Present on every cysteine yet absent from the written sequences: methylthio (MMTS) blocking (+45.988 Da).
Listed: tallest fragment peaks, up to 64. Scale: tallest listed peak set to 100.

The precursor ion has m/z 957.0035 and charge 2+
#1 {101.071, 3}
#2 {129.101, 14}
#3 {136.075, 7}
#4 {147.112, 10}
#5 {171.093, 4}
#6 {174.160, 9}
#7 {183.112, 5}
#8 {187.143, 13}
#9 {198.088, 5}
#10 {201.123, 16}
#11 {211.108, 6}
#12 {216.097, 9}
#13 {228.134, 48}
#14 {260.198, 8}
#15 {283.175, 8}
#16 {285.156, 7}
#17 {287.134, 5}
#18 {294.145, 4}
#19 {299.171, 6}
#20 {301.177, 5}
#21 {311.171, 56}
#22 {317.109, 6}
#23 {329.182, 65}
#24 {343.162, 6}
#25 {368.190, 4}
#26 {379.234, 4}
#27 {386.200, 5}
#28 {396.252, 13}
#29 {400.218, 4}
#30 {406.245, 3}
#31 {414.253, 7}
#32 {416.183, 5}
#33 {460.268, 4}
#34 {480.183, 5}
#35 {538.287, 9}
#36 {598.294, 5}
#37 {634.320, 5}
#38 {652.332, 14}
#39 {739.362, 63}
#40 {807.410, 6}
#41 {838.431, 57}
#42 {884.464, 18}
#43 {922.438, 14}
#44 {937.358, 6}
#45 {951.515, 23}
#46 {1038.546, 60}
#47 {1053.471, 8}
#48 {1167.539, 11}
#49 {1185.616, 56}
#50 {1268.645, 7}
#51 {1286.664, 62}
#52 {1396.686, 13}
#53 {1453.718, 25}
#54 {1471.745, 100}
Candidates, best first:
1) LNTIGQTFSIVSNDYLK (prob. 99%)
Theoretical neutral mass: 1911.9942 Da
Mass error: -0.9 ppm
Matched intensity: 77%
Cleavages seen: 13 of 16
Protein: Cell wall mannoprotein PST1 (PST1, Q12355)
Taxon: Saccharomyces cerevisiae
Precursor neutral mass: 1911.992 Da
Residues the ladder does not order: L1-N2, G5-Q6, D14-Y15
Peak labels: y13 = 1471.745 | b3 = 329.182 | y6 = 739.362 | y11 = 1286.664 | y9 = 1038.546 | y7 = 838.431 | b3-H2O = 311.171 | y10 = 1185.616 | b2 = 228.134 | y8 = 951.515 | int(SI) = 201.123 | y5 = 652.332 | y1-H2O = 129.101 | y1 = 147.112 | y4 = 538.287 | int(NT) = 216.097 | y2 = 260.198 | imm(Y) = 136.075 | y11-H2O = 1268.645 | int(IGQ) = 299.171 | b2-NH3 = 211.108 | int(SND) = 317.109 | y5-H2O = 634.320 | int(GQT) = 287.134 | int(NT-H2O) = 198.088 | int(SI-H2O) = 183.112 | int(TIGQ) = 400.218 | imm(Q) = 101.071

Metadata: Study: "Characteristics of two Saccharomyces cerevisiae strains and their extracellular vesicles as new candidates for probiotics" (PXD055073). Derived from Saccharomyces cerevisiae. Sample details: material: extracellular vesicles. For digestion, trypsin was used. Instrument = Q Exactive.